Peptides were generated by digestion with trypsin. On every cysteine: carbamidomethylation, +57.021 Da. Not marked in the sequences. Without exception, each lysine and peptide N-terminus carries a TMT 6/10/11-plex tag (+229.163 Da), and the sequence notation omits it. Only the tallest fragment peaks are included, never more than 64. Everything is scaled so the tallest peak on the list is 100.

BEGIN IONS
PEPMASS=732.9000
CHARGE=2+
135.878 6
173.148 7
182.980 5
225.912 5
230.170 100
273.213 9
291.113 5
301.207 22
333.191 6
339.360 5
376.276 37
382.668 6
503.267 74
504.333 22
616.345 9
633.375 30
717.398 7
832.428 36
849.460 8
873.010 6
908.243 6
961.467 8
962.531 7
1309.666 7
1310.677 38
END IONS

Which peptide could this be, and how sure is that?
ASDITDEQK
Est. probability: 99%

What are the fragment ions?
intact tag at 230.17, a1 at 273.21, b1 at 301.21, y1 at 376.28, b3 at 503.27, y2 at 504.33, b4 at 616.35, y3 at 633.38, b5 at 717.40, b6 at 832.43, y5 at 849.46, b7 at 961.47, y6 at 962.53

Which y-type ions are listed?
y1, y2, y3, y5 and y6.